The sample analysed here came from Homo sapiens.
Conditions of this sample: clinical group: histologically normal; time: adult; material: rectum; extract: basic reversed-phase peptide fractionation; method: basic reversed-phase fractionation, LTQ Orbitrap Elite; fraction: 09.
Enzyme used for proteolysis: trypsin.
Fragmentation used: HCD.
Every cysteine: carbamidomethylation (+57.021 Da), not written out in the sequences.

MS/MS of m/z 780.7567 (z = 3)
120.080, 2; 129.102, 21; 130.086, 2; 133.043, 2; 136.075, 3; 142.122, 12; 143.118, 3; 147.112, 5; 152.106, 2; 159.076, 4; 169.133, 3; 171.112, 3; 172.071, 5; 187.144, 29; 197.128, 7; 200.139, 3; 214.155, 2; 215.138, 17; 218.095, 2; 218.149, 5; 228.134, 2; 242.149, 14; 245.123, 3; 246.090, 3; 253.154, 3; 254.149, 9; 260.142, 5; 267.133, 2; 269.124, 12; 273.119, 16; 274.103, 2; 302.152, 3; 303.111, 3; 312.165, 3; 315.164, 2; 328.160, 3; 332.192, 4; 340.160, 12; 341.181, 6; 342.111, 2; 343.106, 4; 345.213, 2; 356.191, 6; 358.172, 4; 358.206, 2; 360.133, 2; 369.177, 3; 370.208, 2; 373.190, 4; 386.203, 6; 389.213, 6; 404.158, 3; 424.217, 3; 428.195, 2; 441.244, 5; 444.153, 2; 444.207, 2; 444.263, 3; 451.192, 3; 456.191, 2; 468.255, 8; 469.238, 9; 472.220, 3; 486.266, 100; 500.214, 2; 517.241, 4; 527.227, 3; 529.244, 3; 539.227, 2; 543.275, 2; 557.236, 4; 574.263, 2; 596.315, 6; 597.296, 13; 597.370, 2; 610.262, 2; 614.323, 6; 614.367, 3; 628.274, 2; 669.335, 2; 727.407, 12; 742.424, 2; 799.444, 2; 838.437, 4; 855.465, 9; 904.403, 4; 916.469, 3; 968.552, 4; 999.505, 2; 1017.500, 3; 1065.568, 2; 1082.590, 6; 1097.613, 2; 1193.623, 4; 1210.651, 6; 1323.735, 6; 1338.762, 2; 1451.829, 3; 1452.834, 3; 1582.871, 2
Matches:
1) ITGNMGLAMKLQNLQLQPGNAK (prob. 99%)
Modified residues: none; Calculated monoisotopic mass: 2339.2454 Da; Intensity explained: 77%; Cleavages seen: 18 of 21; Protein match: Sterol carrier protein 2 (SCP2, P22307); Position in protein: 525-546; Neutral mass: 2339.248 Da
Peak assignments: y1-H2O = 129.102, y1-NH3 = 130.086, int(GL-CO) = 143.118, y1 = 147.112, int(TG) = 159.076, int(GL) = 171.112, int(GN) = 172.071, a2 = 187.144, b2-H2O = 197.128, y2-H2O = 200.139, int(LQ-CO) = 214.155, b2 = 215.138, int(NM-CO) = 218.095, y2 = 218.149, int(NL) = 228.134, int(LQ) = 242.149, int(NM) = 246.090, b3-H2O = 254.149, int(MK) = 260.142, int(PGN) = 269.124, int(TGN) = 273.119, int(MGL) = 302.152, int(GNM) = 303.111, y3-NH3 = 315.164, y3 = 332.192, int(PGNA) = 340.160, int(LQN) = 356.191, a4 = 358.206, int(GNMG) = 360.133, b4-NH3 = 369.177, int(QLQ) = 370.208, int(MGLA) = 373.190, b4 = 386.203, y4 = 389.213, int(TGNM) = 404.158, int(LAMK) = 444.263, y5-NH3 = 469.238, y5 = 486.266, b5-NH3 = 500.214, b5 = 517.241, b6-NH3 = 557.236, b6 = 574.263, y6-NH3 = 597.296, y6 = 614.323, b7-H2O = 669.335, y7 = 727.407, y8-NH3 = 838.437, y8 = 855.465, y9 = 968.552, b10-H2O = 999.505, y10-NH3 = 1065.568, y10 = 1082.590, y11-NH3 = 1193.623, y11 = 1210.651, y12 = 1323.735, y13 = 1451.829, y13 iso1 = 1452.834, y14 = 1582.871